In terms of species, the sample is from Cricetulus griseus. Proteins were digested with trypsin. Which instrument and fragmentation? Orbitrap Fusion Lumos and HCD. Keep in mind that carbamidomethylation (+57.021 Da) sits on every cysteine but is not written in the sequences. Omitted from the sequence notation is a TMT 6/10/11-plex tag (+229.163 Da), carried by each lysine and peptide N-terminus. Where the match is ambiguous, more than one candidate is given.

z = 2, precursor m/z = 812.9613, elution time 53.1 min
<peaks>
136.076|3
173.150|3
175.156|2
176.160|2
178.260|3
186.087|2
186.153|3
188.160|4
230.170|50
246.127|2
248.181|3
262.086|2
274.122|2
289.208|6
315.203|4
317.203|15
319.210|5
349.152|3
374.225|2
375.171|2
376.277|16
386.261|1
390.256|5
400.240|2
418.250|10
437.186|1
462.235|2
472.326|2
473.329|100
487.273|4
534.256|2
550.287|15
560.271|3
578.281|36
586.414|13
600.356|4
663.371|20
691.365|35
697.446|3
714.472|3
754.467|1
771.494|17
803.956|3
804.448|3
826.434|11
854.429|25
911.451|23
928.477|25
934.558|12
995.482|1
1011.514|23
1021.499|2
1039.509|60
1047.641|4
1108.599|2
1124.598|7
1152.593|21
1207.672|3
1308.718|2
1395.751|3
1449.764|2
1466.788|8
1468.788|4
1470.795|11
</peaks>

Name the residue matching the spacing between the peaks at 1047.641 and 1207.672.
The difference is 160.031, which corresponds to cysteine (C) with carbamidomethylation, residue mass 160.031.

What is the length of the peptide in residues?
The peptide is 10 residues long.

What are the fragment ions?
376.277: y1
473.329: y2
586.414: y3
714.472: y4
771.494: y5
934.558: y6
1047.641: y7
1207.672: y8
1308.718: y9
317.203: b1
418.250: b2
578.281: b3
691.365: b4
854.429: b5
911.451: b6
1039.509: b7
1152.593: b8
697.446: y4-NH3
754.467: y5-NH3
400.240: b2-H2O
560.271: b3-H2O
1021.499: b7-H2O
289.208: a1
390.256: a2
550.287: a3
663.371: a4
826.434: a5
1011.514: a7
1124.598: a8
803.956: p-H2O^2
804.448: p-NH3^2
186.087: internal-GQ
246.127: internal-CL-CO
262.086: internal-TC
274.122: internal-CL
349.152: internal-YGQ
375.171: internal-TCL
437.186: internal-CLY
462.235: internal-LYGQ
136.076: imm. Y
230.170: intact tag

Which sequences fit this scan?
STCLYGQLPK
Confidence: 99%
Could also be: none close

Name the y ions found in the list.
y1, y2, y3, y4, y5, y6, y7, y8 and y9.

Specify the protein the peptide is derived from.
Glutathione S-transferase (I79_018157, G3I3Y6), residues 57 to 66; number of other genes with the same peptide: 1.